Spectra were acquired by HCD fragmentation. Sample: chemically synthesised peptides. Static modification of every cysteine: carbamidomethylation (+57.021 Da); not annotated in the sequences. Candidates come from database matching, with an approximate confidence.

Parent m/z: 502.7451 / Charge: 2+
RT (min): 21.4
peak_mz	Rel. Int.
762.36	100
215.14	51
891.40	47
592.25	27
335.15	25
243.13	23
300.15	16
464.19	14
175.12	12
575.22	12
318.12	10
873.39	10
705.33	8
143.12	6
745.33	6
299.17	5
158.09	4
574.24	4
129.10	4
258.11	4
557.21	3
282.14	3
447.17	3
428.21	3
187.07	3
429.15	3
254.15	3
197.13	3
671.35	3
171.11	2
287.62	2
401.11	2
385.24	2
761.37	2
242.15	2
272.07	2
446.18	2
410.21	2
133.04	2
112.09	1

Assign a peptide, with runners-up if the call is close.
IEGLQECR - very high, 99%

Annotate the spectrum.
{"175.12": "y1", "335.15": "y2", "464.19": "y3", "592.25": "y4", "705.33": "y5", "762.36": "y6", "891.40": "y7", "243.13": "b2", "300.15": "b3", "158.09": "y1-NH3", "318.12": "y2-NH3", "446.18": "y3-H2O", "447.17": "y3-NH3", "574.24": "y4-H2O", "575.22": "y4-NH3", "287.62": "y4-H2O++", "745.33": "y6-NH3", "873.39": "y7-H2O", "282.14": "b3-H2O", "215.14": "a2", "143.12": "int(GL-CO)", "171.11": "int(GL)", "187.07": "int(EG)", "242.15": "int(LQ)", "258.11": "int(QE)", "299.17": "int(GLQ)", "428.21": "int(EGLQ)", "112.09": "imm(R-NH3)", "133.04": "imm(C(cam))"}

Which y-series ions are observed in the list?
y1, y2, y3, y4, y5, y6 and y7.